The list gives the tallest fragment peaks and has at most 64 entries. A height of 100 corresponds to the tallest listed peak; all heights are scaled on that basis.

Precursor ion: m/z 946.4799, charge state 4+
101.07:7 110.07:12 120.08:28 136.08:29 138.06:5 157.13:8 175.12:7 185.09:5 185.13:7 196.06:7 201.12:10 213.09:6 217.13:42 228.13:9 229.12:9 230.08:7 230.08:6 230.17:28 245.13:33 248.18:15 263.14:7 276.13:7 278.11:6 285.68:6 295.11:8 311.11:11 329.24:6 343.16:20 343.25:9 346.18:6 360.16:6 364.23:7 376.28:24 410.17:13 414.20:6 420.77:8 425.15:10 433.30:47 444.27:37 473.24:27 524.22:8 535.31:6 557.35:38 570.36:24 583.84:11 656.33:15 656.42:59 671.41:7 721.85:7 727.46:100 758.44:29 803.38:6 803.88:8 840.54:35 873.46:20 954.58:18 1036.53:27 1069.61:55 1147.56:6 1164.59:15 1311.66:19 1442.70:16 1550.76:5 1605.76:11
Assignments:
y(1) +K[+229.1629]	376.28
y(2) +G	433.30
y(3) +H	570.36
y(3)^2	285.68
y(4) +T	671.41
y(5) +S	758.44
y(6) +D	873.46
y(7) +Y	1036.53
y(7)^3	346.18
y(8) +Q	1164.59
y(9) +F	1311.66
y(9)^2	656.33
y(10) +M	1442.70
y(10)^2	721.85
y(11) +Y	1605.76
y(11)^2	803.38
b(1) +[+229.1629]-V	329.24
b(2) +D	444.27
b(3) +I	557.35
b(4) +V	656.42
b(5) +A	727.46
b(6) +I	840.54
b(7) +N	954.58
b(8) +D	1069.61
y(8)-NH3	1147.56
int. AI-CO	157.13
int. DP-CO	185.09
int. AI	185.13
int. DI-CO	201.12
int. DP	213.09
int. PF-CO	217.13
int. IN	228.13
int. DI	229.12
int. ND	230.08
int. PF	245.13
int. VY	263.14
int. FQ	276.13
int. NY	278.11
int. YM	295.11
int. YM[+15.9949]	311.11
int. IND	343.16
int. DPF	360.16
int. YM[+15.9949]V	410.17
int. AIND	414.20
int. NYM[+15.9949]	425.15
int. DPFI	473.24
int. NYM[+15.9949]V	524.22
Q immonium	101.07
H immonium	110.07
F immonium	120.08
Y immonium	136.08
tag ion	230.17
y(11)^2+i	803.88
Match: [+229.1629]-VDIVAINDPFIDLNYM[+15.9949]VYMFQYDSTHGK[+229.1629] (near certain)
PTMs: a TMT 6/10/11-plex tag on the N-terminus, oxidation on M16 and a TMT 6/10/11-plex tag on K28 | Formula: C168[13C]8H262N36[15N]2O50S2 | Calculated mass: 3781.8778 Da | Error: +3.4 ppm | Bonds covered: 19 of 27 | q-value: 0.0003 | Protein match: Glyceraldehyde-3-phosphate dehydrogenase (GAPDH, P04406) | Position in protein: 28-55 | Protein's organism: Homo sapiens | Order not shown by the fragments: P9-V17

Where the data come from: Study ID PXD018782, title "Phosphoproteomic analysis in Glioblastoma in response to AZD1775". The biological material was derived from Homo sapiens. The proteins had been digested by trypsin. These are HCD spectra.